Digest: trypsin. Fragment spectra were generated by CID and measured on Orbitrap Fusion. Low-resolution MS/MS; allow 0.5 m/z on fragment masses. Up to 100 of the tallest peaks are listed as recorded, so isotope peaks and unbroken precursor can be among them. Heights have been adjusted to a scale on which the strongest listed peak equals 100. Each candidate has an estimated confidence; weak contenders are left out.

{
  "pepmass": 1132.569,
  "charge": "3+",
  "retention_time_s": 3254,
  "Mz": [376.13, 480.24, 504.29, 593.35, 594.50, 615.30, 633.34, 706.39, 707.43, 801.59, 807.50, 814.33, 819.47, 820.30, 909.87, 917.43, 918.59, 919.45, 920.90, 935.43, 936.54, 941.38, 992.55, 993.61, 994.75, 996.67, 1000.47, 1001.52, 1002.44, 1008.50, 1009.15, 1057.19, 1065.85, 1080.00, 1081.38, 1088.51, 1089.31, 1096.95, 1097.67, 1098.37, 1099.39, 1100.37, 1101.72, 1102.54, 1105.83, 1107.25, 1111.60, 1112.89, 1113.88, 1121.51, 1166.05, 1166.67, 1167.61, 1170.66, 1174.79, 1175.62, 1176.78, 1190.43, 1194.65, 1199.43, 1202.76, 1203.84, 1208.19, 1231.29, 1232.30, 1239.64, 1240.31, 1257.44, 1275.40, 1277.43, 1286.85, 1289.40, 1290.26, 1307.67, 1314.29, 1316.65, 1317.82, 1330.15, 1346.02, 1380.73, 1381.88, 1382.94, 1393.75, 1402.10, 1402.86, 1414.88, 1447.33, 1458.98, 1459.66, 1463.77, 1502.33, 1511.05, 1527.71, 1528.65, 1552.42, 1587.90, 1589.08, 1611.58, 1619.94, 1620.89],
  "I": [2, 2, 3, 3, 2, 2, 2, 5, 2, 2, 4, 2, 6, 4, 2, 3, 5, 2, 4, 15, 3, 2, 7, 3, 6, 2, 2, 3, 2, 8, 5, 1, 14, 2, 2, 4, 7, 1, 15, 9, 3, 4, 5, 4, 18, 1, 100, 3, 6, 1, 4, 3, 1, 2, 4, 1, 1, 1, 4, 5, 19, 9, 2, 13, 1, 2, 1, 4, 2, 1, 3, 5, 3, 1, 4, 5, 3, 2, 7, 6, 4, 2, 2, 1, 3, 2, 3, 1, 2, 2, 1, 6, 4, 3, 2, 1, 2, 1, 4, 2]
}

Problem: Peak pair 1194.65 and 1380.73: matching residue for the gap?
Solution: The spacing of 186.08 matches tryptophan (W), whose residue mass is 186.08.

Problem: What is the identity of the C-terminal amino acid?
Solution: K, lysine.

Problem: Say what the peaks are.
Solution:
- 1202.76: b9 or y17²⁺
- 1097.67: y15²⁺
- 1065.85: y6
- 1231.29: y18²⁺
- 1008.50: b16²⁺
- 992.55: b7
- 819.47: y4
- 1380.73: y8
- 1101.72: b17²⁺
- 1289.40: b20²⁺
- 706.39: b4
- 1381.88: y8 iso1
- 1527.71: y9
- 807.50: b5
- 1194.65: y7
- 1166.05: b18²⁺
- 820.30: y4 iso1
- 504.29: y2
- 593.35: b3
- 1528.65: y9 iso1
- 993.61: b7 iso1
- 1239.64: b19²⁺
- 633.34: y3
- 594.50: b3 iso1
- 707.43: b4 iso1

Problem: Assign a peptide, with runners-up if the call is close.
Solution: (tmt)-SYILTQGPLPNTC(cam)GHFWEM(ox)VWEQK(tmt)
Reliability: confident, 99%
Could also be: none in contention

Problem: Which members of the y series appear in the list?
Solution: y2, y3, y4, y6, y7, y8, y9, y15 and y18.

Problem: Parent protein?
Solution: Tyrosine-protein phosphatase non-receptor type 1 (PTPN1, P18031), residues 80 to 103.

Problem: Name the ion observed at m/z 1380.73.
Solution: The peak at m/z 1380.73 is assigned to y8, which represents the last 8 residues (WEMVWEQK), charge 1+.